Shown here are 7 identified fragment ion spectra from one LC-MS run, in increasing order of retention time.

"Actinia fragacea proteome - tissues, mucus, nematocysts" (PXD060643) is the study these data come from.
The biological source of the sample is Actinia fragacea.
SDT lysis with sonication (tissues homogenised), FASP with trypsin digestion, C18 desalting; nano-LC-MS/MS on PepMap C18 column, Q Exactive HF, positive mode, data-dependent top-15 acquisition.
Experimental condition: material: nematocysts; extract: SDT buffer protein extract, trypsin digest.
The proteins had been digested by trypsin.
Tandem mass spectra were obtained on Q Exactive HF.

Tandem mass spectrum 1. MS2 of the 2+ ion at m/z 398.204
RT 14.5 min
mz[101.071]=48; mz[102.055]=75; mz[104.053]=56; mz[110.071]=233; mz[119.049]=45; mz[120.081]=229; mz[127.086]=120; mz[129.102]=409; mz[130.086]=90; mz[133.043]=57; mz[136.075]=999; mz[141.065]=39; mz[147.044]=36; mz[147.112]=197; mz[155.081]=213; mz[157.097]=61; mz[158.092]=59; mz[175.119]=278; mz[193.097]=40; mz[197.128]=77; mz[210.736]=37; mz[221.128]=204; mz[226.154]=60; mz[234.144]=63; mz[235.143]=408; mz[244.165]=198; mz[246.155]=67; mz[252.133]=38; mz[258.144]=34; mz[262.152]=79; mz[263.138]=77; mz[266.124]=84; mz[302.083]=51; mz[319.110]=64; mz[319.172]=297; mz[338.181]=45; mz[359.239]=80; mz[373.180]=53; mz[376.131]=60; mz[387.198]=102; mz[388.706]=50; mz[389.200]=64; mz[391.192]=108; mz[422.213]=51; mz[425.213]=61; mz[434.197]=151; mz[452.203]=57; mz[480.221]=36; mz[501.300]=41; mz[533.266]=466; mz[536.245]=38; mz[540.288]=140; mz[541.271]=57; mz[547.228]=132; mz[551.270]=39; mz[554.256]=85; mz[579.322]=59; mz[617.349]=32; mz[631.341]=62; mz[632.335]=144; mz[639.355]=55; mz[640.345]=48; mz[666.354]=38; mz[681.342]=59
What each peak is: 175.119 -> y1, 319.172 -> y3, 434.197 -> y4, 533.266 -> y5, 632.335 -> y6, 263.138 -> b2, 158.092 -> y1-NH3, 235.143 -> a2, 389.200 -> parent-H2O++, 136.075 -> immonium Y
Proposed sequence: YVVDSGR
Assignment confidence: very likely

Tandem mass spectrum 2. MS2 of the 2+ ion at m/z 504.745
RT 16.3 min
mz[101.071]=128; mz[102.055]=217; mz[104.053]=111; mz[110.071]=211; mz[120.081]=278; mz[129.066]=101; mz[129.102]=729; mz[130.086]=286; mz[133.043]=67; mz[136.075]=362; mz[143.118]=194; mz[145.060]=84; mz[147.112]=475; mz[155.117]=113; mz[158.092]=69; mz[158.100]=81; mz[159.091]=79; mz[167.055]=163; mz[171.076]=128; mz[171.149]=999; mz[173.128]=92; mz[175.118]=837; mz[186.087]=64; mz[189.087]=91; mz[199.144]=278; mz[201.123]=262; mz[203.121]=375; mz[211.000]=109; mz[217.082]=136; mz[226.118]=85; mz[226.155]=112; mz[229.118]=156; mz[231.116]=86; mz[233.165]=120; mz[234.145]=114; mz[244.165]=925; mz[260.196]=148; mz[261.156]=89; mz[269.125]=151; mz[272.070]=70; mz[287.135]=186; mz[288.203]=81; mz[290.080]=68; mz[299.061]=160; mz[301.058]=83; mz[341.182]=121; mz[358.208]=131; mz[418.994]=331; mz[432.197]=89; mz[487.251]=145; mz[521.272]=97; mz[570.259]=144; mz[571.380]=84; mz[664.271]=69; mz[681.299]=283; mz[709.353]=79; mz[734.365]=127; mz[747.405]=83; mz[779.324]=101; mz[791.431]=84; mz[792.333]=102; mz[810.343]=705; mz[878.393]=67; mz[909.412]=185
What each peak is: 147.112 -> y1, 244.165 -> y2, 358.208 -> y3, 521.272 -> y4, 681.299 -> y5, 810.343 -> y6, 909.412 -> y7, 199.144 -> b2, 129.102 -> y1-H2O, 130.086 -> y1-NH3, 226.155 -> y2-H2O, 341.182 -> y3-NH3, 664.271 -> y5-NH3, 792.333 -> y6-H2O, 171.149 -> a2, 102.055 -> immonium E, 133.043 -> immonium C(cam), 136.075 -> immonium Y
Proposed sequence: VVEC(cam)YNPK
Assignment confidence: near certain

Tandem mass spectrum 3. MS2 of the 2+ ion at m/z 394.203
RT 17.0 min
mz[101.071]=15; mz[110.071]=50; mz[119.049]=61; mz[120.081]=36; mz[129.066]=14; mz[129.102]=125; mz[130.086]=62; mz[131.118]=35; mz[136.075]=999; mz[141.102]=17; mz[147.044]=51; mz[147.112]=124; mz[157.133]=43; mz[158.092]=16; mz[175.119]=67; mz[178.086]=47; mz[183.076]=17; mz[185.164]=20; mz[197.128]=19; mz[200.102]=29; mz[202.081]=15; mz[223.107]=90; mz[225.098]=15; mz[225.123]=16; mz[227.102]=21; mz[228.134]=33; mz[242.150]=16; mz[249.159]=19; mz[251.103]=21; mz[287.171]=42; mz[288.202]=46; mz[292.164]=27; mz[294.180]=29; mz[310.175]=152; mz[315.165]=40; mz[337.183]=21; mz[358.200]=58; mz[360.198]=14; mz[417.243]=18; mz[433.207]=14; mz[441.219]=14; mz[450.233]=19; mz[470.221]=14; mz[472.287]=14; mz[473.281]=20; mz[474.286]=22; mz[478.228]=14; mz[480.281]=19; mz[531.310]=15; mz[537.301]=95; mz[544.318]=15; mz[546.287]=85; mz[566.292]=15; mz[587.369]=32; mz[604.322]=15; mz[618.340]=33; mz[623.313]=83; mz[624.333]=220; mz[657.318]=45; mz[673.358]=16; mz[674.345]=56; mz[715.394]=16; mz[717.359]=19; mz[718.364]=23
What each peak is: 147.112 -> y1, 310.175 -> y2, 480.281 -> y4, 537.301 -> y5, 624.333 -> y6, 251.103 -> b2, 478.228 -> b5, 129.102 -> y1-H2O, 130.086 -> y1-NH3, 292.164 -> y2-H2O, 223.107 -> a2, 450.233 -> a5, 202.081 -> SGG internal, 228.134 -> GGI internal, 315.165 -> SGGI internal, 136.075 -> immonium Y
Proposed sequence: YSGGIYK
Assignment confidence: near certain

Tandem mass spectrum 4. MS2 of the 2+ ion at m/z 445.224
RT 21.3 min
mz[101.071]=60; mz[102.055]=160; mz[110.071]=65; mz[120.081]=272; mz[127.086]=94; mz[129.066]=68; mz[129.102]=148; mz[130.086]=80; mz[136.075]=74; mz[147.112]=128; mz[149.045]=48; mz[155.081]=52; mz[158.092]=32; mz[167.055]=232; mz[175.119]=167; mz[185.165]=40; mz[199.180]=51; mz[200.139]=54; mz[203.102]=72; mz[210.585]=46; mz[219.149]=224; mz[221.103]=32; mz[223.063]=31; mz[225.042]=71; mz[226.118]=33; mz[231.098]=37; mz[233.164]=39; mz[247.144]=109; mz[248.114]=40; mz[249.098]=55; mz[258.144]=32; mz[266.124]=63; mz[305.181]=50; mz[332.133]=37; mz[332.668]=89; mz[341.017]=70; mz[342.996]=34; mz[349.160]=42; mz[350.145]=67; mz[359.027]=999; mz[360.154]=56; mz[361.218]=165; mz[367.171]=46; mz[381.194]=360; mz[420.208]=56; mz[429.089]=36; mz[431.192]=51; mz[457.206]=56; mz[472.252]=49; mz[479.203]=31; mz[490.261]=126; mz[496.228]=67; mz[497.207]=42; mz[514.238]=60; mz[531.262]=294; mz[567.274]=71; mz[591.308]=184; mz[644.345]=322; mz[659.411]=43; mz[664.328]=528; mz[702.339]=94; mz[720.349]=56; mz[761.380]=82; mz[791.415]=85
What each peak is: 147.112 -> y1, 305.181 -> y3, 420.208 -> y4, 567.274 -> y5, 664.328 -> y6, 332.668 -> y6++, 761.380 -> y7, 381.194 -> y7++, 129.066 -> b2, 226.118 -> b3, 129.102 -> y1-H2O, 130.086 -> y1-NH3, 101.071 -> a2, 360.154 -> PFD internal, 431.192 -> PFDA internal, 457.206 -> PPFD internal, 120.081 -> immonium F
Proposed sequence: AGPPFDASK
Assignment confidence: near certain

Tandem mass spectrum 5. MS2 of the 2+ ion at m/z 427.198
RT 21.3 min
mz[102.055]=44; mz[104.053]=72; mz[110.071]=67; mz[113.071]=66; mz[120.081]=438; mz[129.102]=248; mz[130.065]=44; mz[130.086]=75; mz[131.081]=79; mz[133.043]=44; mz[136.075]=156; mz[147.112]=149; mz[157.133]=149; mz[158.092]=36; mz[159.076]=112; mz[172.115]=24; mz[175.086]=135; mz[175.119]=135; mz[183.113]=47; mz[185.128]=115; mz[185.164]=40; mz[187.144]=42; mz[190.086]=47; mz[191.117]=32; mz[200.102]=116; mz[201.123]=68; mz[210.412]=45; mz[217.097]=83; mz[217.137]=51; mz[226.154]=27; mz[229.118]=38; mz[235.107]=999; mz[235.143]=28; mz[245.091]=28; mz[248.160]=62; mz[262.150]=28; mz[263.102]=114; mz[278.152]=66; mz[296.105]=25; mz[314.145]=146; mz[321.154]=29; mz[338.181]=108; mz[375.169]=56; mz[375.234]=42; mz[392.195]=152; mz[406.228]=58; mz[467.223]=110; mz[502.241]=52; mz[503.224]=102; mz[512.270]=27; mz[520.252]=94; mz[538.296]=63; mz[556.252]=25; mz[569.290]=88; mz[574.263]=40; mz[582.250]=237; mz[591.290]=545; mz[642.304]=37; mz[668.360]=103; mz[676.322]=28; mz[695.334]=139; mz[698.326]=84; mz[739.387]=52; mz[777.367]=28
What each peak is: 147.112 -> y1, 278.152 -> y2, 392.195 -> y3, 520.252 -> y4, 591.290 -> y5, 263.102 -> b2, 129.102 -> y1-H2O, 130.086 -> y1-NH3, 375.169 -> y3-NH3, 502.241 -> y4-H2O, 503.224 -> y4-NH3, 574.263 -> y5-NH3, 245.091 -> b2-H2O, 235.107 -> a2, 200.102 -> AQ internal, 314.145 -> AQN internal, 104.053 -> immonium M, 120.081 -> immonium F
Proposed sequence: DFAQNMK
Assignment confidence: near certain

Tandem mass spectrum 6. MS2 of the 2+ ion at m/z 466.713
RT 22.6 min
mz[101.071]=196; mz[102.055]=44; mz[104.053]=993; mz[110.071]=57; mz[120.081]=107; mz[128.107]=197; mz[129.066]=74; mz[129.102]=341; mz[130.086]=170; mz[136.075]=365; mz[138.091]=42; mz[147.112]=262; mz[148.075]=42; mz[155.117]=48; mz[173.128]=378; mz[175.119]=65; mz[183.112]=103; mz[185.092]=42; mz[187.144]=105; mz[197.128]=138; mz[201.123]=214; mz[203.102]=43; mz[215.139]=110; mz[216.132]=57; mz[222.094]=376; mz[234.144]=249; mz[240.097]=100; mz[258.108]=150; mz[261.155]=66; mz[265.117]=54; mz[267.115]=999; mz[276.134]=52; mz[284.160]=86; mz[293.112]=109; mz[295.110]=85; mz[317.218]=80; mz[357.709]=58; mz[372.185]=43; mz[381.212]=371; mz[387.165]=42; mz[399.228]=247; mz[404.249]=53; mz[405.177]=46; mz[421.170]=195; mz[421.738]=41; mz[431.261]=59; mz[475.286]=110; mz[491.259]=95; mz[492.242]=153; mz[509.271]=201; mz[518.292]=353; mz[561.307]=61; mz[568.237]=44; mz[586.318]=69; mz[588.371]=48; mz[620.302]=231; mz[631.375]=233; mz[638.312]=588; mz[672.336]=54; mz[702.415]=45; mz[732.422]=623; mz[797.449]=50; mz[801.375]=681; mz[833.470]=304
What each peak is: 147.112 -> y1, 234.144 -> y2, 381.212 -> y3, 509.271 -> y4, 638.312 -> y5, 801.375 -> y6, 295.110 -> b2, 129.102 -> y1-H2O, 130.086 -> y1-NH3, 216.132 -> y2-H2O, 491.259 -> y4-H2O, 492.242 -> y4-NH3, 620.302 -> y5-H2O, 267.115 -> a2, 240.097 -> EQ-H2O internal, 258.108 -> EQ internal, 265.117 -> YE-CO internal, 276.134 -> QF internal, 293.112 -> YE internal, 387.165 -> EQF-H2O internal, 405.177 -> EQF internal, 421.170 -> YEQ internal, 568.237 -> YEQF internal, 101.071 -> immonium Q, 102.055 -> immonium E, 104.053 -> immonium M, 120.081 -> immonium F, 136.075 -> immonium Y
Proposed sequence: MYEQFSK
Assignment confidence: near certain

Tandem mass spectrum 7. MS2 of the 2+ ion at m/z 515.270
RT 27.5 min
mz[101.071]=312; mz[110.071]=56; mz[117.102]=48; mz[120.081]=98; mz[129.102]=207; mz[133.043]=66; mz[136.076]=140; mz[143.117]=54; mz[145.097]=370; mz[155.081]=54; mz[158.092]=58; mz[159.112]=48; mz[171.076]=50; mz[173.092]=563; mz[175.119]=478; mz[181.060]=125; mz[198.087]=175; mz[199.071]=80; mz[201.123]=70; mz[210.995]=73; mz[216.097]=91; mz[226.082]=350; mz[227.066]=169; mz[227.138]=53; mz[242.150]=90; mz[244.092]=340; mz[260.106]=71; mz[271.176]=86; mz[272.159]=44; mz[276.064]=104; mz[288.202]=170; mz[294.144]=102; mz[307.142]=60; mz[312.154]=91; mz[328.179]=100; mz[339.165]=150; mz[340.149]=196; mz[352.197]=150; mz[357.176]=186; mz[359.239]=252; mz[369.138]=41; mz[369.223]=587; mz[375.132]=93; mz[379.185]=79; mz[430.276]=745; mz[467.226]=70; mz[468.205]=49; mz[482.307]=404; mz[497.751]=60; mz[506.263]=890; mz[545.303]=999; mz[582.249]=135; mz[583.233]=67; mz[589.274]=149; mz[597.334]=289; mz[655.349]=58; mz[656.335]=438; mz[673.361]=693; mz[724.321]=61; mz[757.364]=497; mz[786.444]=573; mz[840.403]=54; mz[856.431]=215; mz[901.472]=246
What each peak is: 175.119 -> y1, 288.202 -> y2, 359.239 -> y3, 430.276 -> y4, 545.303 -> y5, 673.361 -> y6, 786.444 -> y7, 901.472 -> y8, 244.092 -> b2, 357.176 -> b3, 158.092 -> y1-NH3, 271.176 -> y2-NH3, 655.349 -> y6-H2O, 656.335 -> y6-NH3, 328.179 -> y6-H2O++, 226.082 -> b2-H2O, 227.066 -> b2-NH3, 339.165 -> b3-H2O, 340.149 -> b3-NH3, 467.226 -> b4-H2O, 468.205 -> b4-NH3, 582.249 -> b5-H2O, 583.233 -> b5-NH3, 724.321 -> b7-H2O, 101.071 -> a1, 216.097 -> a2, 506.263 -> parent-H2O++, 242.150 -> LQ internal
Proposed sequence: QDLQDAALR
Assignment confidence: near certain
Another precursor seems to contribute: TAVC(cam)DIPPR (2+, m/z 514.76): 173.092 -> b2, 272.159 -> b3, 369.223 -> y3, 482.307 -> y4, 597.334 -> y5, 757.364 -> y6, 856.431 -> y7